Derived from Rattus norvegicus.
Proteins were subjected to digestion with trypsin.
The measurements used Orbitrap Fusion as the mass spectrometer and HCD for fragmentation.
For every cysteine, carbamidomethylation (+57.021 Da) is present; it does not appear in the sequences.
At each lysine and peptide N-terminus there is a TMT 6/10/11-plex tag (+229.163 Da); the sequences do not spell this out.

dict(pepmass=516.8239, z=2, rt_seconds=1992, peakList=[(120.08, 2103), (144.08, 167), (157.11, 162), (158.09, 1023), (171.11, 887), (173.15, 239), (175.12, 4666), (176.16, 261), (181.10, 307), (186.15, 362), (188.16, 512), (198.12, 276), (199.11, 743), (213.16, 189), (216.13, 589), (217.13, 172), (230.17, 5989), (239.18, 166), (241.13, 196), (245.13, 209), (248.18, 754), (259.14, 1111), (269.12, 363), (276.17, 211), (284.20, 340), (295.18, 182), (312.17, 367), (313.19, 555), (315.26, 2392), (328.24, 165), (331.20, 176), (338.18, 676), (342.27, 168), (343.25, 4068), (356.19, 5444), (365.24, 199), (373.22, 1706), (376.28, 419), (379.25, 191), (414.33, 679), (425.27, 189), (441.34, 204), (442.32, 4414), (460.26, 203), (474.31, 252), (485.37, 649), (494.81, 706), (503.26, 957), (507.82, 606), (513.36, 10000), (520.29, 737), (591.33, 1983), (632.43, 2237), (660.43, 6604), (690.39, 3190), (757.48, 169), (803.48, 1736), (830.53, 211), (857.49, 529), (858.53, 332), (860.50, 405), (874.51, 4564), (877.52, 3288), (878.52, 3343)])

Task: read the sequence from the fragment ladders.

The precursor ion (m/z 516.8239, charge 2+) has a neutral mass of 1031.633 Da.

Starting from water plus a proton (19.018), the y series reads from the C-terminus:
y1 175.12: +156.10 = R
y2 276.17: +101.05 = T
y3 373.22: +97.05 = P
y4 520.29: +147.07 = F
y5 591.33: +71.04 = A
y6 690.39: +99.06 = V
Remaining mass between the last y ion and MH+: 342.25 = L/I with the terminal +229.16

Series: b; read from: N-terminus; start: a proton (1.007):
b1 343.25: +342.24 = L/I with the terminal +229.16
b2 442.32: +99.07 = V
b3 513.36: +71.04 = A
b4 660.43: +147.07 = F
b5 757.48: +97.05 = P
b6 858.53: +101.05 = T
Going from the last b ion to the whole peptide (MH+ minus water): 156.10 = R

The peptide that matches is LVAFPTR, with a calculated mass of 1031.633 Da. Telling L from I takes more than these masses.

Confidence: 0.99
Annotation: 175.12 -> y1 | 276.17 -> y2 | 373.22 -> y3 | 520.29 -> y4 | 591.33 -> y5 | 690.39 -> y6 | 343.25 -> b1 | 442.32 -> b2 | 513.36 -> b3 | 660.43 -> b4 | 757.48 -> b5 | 858.53 -> b6 | 157.11 -> y1-18 | 158.09 -> y1-17 | 259.14 -> y2-17 | 356.19 -> y3-17 | 503.26 -> y4-17 | 315.26 -> a1 | 414.33 -> a2 | 485.37 -> a3 | 632.43 -> a4 | 830.53 -> a6 | 507.82 -> precursor-18^2 | 171.11 -> VA internal | 181.10 -> PT-18 internal | 199.11 -> PT internal | 217.13 -> FP-28 internal | 245.13 -> FP internal | 120.08 -> immonium F | 230.17 -> whole tag